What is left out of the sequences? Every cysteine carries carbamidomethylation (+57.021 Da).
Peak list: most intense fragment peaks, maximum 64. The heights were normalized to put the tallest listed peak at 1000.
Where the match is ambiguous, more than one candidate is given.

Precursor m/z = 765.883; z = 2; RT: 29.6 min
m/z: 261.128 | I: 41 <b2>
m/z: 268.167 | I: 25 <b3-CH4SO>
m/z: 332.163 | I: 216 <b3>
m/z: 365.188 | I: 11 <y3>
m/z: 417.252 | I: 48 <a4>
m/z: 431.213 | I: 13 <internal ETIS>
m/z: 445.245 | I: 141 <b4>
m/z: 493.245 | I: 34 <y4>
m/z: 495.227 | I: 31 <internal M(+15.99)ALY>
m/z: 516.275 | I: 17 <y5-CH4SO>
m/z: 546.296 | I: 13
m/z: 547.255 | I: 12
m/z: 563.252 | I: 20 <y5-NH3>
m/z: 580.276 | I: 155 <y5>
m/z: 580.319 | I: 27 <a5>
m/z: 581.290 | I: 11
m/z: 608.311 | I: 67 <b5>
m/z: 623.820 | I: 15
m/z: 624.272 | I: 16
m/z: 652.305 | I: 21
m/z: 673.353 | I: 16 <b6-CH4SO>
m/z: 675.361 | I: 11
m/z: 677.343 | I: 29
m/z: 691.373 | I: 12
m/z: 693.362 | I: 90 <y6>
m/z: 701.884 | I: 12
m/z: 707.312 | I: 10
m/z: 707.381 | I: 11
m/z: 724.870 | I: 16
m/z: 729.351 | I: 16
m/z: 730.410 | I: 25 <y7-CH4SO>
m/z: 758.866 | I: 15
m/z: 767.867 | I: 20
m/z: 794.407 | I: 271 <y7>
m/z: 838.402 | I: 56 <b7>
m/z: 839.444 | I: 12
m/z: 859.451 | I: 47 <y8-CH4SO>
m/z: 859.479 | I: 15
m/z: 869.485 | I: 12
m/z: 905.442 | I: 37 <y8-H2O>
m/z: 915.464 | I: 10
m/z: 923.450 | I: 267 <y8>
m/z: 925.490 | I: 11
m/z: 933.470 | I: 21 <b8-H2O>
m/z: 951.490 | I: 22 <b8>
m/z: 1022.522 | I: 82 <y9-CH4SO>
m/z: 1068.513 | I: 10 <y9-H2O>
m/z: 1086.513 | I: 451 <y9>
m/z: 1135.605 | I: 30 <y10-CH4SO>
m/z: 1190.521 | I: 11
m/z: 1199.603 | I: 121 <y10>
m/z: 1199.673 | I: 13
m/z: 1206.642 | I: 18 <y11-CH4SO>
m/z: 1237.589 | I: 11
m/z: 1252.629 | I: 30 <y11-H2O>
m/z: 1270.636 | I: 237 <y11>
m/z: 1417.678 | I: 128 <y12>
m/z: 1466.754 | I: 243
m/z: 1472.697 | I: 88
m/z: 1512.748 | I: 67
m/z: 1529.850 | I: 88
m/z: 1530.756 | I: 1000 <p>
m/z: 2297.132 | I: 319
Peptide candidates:
1) LM(+15.99)ALYETISQAM(+15.99)K (prob. 99%)
Elemental formula: C66H111N15O22S2 | Monoisotopic mass: 1529.7470 Da | Cleavages seen: 10 of 12 | Measured neutral mass: 1529.751 Da

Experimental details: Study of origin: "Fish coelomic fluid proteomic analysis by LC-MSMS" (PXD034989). For digestion, trypsin was used. These spectra were measured on timsTOF Pro.